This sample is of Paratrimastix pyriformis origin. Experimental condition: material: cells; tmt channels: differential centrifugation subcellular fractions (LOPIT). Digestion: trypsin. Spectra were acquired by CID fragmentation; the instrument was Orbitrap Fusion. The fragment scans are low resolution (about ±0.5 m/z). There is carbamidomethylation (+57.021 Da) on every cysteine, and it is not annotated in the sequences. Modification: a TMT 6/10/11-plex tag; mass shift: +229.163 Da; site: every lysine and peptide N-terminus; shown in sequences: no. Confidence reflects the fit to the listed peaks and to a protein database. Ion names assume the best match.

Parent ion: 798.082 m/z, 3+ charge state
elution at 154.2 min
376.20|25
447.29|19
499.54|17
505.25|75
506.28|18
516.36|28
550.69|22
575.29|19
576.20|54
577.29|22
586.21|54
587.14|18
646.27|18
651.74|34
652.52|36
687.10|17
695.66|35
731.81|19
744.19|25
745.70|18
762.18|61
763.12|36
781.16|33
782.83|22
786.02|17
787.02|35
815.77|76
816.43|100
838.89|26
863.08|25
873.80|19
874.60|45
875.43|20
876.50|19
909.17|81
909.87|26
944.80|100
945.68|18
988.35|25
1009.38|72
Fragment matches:
- y4, 505.25
- y5 +A, 576.20
- y6 +W, 762.18
- y15^2+, 838.89
- b11^2+, 651.74
- b12^2+ +S, 695.66
- b14^2+ +QI, 816.43
- b15^2+ +W, 909.17
- b16^2+ +A, 944.80
- y6-H2O, 744.19
- b10-H2O^2+, 586.21
- y4 isotope, 506.28
- y5 isotope, 577.29
- y6 isotope, 763.12
Candidate sequences:
  GLVCGPAFSALSQIWASQDR [90%]
Formula: C103[13C]4H167N28[15N]O31S; Monoisotopic mass: 2391.2208 Da; Protein's organism: Paratrimastix pyriformis; Observed mass: 2391.224 Da; Termini: one end was not made by the enzyme; Order taken from the database: G1-G5, P6-L11, Q13-I14, S17-R20